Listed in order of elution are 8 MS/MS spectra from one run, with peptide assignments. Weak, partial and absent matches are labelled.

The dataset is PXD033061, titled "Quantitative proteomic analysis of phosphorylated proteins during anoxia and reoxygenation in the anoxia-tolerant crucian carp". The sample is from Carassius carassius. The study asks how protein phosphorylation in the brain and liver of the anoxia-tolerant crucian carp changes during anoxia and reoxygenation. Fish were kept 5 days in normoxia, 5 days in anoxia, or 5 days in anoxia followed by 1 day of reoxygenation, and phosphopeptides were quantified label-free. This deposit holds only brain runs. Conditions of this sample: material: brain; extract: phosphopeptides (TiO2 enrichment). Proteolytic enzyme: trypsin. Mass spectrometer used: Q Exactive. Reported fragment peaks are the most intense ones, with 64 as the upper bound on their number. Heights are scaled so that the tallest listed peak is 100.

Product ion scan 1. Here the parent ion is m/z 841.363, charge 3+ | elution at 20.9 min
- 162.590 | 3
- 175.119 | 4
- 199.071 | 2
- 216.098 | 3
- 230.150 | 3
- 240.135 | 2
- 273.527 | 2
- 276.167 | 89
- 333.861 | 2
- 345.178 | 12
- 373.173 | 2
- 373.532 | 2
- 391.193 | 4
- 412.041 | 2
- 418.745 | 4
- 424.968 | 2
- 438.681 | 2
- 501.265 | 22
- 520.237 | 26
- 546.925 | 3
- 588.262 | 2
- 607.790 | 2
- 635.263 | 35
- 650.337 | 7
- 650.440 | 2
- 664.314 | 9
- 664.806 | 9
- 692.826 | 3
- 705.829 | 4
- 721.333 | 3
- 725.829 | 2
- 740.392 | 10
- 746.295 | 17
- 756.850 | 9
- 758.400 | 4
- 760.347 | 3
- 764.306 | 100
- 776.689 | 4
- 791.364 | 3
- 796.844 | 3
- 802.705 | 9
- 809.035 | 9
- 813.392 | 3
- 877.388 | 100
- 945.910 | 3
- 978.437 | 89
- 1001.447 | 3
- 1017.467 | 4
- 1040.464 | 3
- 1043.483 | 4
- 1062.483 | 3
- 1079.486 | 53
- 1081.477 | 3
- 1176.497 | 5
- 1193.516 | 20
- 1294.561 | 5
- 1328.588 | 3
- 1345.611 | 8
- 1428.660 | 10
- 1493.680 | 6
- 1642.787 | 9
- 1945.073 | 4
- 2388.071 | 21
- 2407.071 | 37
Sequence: KTDGVKESS[Phospho]ESTNTTIEDEDTR (low); or KTDGVKES[Phospho]SESTNTTIEDEDTR (low); or KTDGVKESSES[Phospho]TNTTIEDEDTR (very low)
The peaks do not settle the modification site.
Explained peaks, taking the likeliest candidate: 175.12: y1+; 216.10: internal TN; 230.15: b2+; 276.17: y2+; 345.18: b3+; 373.17: internal TDGV; 391.19: y3+; 501.27: b5+; 520.24: y4+; 588.26: y10-H2O++; 635.26: y5+; 740.39: b7-H2O+; 746.30: y6-H2O+; 758.40: b7+; 764.31: y6+; 877.39: y7+; 978.44: y8+; 1017.47: b19-H3PO4++; 1040.46: y19-H3PO4++; 1079.49: y9+; 1176.50: y10-NH3+; 1193.52: y10+; 1294.56: y11+; 1345.61: b13-H3PO4+

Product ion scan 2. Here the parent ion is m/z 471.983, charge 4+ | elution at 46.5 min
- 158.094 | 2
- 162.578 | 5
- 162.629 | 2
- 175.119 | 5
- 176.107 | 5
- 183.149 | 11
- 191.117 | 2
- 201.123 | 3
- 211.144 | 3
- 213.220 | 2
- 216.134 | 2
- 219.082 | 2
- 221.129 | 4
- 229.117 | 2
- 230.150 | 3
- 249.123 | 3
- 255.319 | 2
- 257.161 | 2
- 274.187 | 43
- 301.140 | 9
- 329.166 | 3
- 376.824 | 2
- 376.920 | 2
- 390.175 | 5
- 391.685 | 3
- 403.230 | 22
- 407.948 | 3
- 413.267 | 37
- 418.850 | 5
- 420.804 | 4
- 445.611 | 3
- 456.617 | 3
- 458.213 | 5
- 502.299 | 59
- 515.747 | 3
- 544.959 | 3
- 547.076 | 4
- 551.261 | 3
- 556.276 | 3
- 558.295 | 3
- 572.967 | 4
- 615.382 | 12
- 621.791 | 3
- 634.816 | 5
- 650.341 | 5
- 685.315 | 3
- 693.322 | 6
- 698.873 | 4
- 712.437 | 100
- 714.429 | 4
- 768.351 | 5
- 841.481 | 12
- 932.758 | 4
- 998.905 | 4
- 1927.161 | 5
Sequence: AAFTKDDS[Phospho]KEPIVEVR (fairly high)
Explained peaks: 158.09: y1-NH3+; 175.12: y1+; 183.15: internal PI-CO; 201.12: internal VE-CO; 211.14: internal PI; 221.13: internal FT-CO; 229.12: internal VE; 230.15: internal TK; 249.12: internal FT; 257.16: y2-NH3+; 274.19: y2+; 403.23: y3+; 502.30: y4+; 615.38: y5+; 698.87: y12-H3PO4++; 712.44: y6+; 841.48: y7+

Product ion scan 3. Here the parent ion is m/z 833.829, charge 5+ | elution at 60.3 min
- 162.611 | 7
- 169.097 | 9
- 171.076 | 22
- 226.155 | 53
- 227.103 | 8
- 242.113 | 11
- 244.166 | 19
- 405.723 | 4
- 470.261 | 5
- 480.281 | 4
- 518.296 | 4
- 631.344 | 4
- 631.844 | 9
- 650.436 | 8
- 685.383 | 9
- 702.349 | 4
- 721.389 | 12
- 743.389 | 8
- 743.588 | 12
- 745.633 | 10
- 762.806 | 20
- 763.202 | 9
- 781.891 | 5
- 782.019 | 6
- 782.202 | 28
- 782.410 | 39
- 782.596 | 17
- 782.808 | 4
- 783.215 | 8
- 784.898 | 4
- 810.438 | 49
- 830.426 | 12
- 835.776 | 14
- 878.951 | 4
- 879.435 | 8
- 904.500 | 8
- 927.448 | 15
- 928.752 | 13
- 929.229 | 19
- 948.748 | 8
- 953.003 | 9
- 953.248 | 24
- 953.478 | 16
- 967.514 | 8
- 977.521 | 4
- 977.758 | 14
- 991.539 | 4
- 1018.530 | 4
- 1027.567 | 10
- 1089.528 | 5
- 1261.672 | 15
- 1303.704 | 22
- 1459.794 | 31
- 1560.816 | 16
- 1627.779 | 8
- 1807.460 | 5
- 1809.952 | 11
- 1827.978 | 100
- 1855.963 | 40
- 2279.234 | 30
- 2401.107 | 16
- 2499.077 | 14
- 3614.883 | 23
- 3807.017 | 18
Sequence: STAPPPPS[Phospho]PEPKPPVTPEPEPKPAVTPTPEPKPAATPEPK (medium); or STAPPPPSPEPKPPVT[Phospho]PEPEPKPAVTPTPEPKPAATPEPK (very low); or S[Phospho]TAPPPPSPEPKPPVTPEPEPKPAVTPTPEPKPAATPEPK (very low)
The peaks do not settle the modification site.
Explained peaks, taking the likeliest candidate: 169.10: internal AP; 171.08: b2-H2O+; 226.16: y2-H2O+; 227.10: internal PE; 242.11: b3-H2O+; 244.17: y2+; 405.72: y8++; 470.26: y4+; 518.30: y10++; 631.34: y12++; 721.39: y14-H2O++; 810.44: y8+; 830.43: parent-NH3^5; 835.78: y24+++; 879.44: b17++; 1261.67: y12+; 1303.70: y25++; 1459.79: y14+; 1560.82: y15+; 1807.46: y35-H3PO4++; 1809.95: y18-H2O+; 1827.98: y18+; 1855.96: y36-H3PO4++; 2279.23: y22+; 3614.88: y34+

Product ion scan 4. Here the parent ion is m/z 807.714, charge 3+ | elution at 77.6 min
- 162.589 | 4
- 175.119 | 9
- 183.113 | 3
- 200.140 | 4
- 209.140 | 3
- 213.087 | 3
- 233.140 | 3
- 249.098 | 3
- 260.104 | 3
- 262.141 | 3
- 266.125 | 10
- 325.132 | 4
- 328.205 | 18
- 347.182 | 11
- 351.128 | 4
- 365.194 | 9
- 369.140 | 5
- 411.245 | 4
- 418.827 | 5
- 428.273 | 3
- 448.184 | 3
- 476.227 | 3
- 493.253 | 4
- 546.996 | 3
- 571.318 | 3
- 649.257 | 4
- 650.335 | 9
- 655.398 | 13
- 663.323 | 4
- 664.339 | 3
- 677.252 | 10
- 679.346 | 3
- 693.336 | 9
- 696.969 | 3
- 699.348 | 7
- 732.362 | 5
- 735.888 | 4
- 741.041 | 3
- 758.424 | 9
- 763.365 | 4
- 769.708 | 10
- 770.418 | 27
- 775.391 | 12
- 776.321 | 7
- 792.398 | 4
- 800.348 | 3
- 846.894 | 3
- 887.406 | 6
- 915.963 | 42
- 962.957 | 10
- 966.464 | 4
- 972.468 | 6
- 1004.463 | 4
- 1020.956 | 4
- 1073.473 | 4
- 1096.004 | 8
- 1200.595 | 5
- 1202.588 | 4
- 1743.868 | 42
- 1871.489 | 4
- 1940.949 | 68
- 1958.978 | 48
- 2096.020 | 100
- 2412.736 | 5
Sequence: NLHQS[Phospho]GFSLSGSQIDDNIPRR (low); or NLHQSGFS[Phospho]LSGSQIDDNIPRR (low)
The peaks do not settle the modification site.
Explained peaks, taking the likeliest candidate: 175.12: y1+; 200.14: a2+; 266.13: internal HQ; 328.21: y5++; 347.18: b3-H2O+; 365.19: b3+; 411.25: y3-NH3+; 428.27: y3+; 476.23: b4-NH3+; 493.25: b4+; 655.40: y5+; 679.35: y12++; 735.89: y13++; 915.96: y17-H3PO4++; 1743.87: y16-H2O+; 1958.98: y18-H3PO4+; 2096.02: y19-H3PO4+

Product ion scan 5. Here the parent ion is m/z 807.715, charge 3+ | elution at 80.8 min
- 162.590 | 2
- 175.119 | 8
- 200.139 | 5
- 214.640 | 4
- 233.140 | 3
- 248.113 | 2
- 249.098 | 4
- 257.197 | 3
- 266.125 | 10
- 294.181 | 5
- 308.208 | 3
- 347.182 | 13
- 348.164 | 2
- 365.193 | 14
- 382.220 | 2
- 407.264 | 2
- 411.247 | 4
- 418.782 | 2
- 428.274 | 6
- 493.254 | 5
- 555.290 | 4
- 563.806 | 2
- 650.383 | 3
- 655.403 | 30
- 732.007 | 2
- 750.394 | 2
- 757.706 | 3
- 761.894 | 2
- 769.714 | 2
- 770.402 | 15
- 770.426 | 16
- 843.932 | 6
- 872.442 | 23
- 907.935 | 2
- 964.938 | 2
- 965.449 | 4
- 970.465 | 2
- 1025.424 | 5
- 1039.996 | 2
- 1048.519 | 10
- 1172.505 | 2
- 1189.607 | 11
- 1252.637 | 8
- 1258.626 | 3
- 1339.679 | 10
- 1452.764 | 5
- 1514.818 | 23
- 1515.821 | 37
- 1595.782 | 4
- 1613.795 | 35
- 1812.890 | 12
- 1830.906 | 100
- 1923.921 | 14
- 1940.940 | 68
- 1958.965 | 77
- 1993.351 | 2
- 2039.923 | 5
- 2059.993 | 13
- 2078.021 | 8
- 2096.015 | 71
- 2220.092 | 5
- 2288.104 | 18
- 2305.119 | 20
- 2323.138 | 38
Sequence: NLHQSGFSLSGS[Phospho]QIDDNIPRR (medium); or NLHQSGFSLS[Phospho]GSQIDDNIPRR (very low); or NLHQSGFS[Phospho]LSGSQIDDNIPRR (very low)
The peaks do not settle the modification site.
Explained peaks, taking the likeliest candidate: 175.12: y1+; 200.14: a2+; 214.64: y3++; 266.13: internal HQ; 347.18: b3-H2O+; 348.16: b3-NH3+; 365.19: b3+; 411.25: y3-NH3+; 428.27: y3+; 493.25: b4+; 555.29: y9-NH3++; 563.81: y9++; 655.40: y5+; 732.01: y19+++; 770.40: y14-H3PO4++; 770.43: y6+; 843.93: y15-H3PO4++; 872.44: y16-H3PO4++; 964.94: y17++; 1048.52: y19-H3PO4++; 1252.64: y11-H3PO4+; 1339.68: y12-H3PO4+; 1452.76: y13-H3PO4+; 1830.91: y17-H3PO4+; 1958.97: y18-H3PO4+; 2039.92: y18-NH3+; 2096.02: y19-H3PO4+

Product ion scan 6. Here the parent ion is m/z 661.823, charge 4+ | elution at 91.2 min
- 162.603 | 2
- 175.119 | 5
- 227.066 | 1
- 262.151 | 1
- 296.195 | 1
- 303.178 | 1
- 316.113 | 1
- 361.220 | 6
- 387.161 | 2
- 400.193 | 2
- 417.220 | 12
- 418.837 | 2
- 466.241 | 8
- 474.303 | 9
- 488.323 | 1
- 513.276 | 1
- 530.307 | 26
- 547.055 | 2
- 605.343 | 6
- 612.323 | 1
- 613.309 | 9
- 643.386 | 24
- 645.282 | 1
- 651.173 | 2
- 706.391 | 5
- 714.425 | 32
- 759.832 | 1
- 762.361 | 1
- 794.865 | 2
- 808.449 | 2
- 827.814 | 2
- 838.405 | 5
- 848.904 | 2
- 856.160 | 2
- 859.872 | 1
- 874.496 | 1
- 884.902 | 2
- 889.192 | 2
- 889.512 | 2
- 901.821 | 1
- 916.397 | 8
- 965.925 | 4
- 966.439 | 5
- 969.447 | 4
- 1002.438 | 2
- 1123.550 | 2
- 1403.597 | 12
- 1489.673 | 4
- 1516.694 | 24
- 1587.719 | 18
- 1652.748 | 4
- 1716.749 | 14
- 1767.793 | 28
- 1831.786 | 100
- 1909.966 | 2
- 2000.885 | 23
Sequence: DRDQM[Oxidation]QVERDNLAEDVALLNQR (high)
Explained peaks: 175.12: y1+; 303.18: y2+; 316.11: internal AED; 387.16: b3+; 400.19: y3-NH3+; 417.22: y3+; 513.28: y4-NH3+; 530.31: y4+; 643.39: y5+; 645.28: b10++; 714.43: y6+; 916.40: b15++; 965.93: b16++; 1403.60: b11+; 1587.72: b13+; 1716.75: b14+; 1767.79: b15-CH4SO+; 1831.79: b15+

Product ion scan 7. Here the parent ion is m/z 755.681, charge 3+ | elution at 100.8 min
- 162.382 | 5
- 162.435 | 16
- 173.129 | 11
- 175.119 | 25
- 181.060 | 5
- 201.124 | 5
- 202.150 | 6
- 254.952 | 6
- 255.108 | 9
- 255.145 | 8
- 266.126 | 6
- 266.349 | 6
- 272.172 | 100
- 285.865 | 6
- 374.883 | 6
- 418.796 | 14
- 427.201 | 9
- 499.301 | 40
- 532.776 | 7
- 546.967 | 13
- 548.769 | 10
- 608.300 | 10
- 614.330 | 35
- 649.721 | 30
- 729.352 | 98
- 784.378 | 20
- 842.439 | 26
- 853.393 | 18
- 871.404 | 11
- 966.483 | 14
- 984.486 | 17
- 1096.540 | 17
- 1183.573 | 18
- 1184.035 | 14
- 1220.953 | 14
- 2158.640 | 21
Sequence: NLHQSGFSLSGS[Phospho]QIDDNIPR (high)
Explained peaks: 173.13: internal SL-CO; 175.12: y1+; 201.12: internal SL; 255.15: y2-NH3+; 266.13: internal HQ; 272.17: y2+; 427.20: b8-H2O++; 499.30: y4+; 548.77: y10-H3PO4++; 614.33: y5+; 729.35: y6+; 784.38: b7+; 842.44: y7+; 853.39: b8-H2O+; 871.40: b8+; 966.48: b9-H2O+; 984.49: b9+; 1096.54: y10-H3PO4+; 1183.57: y11-H3PO4+

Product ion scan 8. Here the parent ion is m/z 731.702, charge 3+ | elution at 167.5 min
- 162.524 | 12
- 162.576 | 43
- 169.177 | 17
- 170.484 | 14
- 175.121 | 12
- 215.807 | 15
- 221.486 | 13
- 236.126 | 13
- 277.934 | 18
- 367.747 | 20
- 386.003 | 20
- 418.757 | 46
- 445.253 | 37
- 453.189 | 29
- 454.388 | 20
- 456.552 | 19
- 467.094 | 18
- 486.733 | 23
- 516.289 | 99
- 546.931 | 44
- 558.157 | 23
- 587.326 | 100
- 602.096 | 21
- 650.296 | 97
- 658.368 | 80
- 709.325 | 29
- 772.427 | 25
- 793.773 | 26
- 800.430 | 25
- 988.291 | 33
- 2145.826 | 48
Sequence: DSTS[Phospho]LLGAISPLSAAAAAAAAAGR (very low); or DSTSLLGAIS[Phospho]PLSAAAAAAAAAGR (very low); or DS[Phospho]TSLLGAISPLSAAAAAAAAAGR (very low); or DSTSLLGAISPLS[Phospho]AAAAAAAAAGR (very low)
The peaks do not settle the modification site.
Explained peaks, taking the likeliest candidate: 175.12: y1+; 445.25: y5+; 516.29: y6+; 587.33: y7+; 658.37: y8+; 800.43: y10+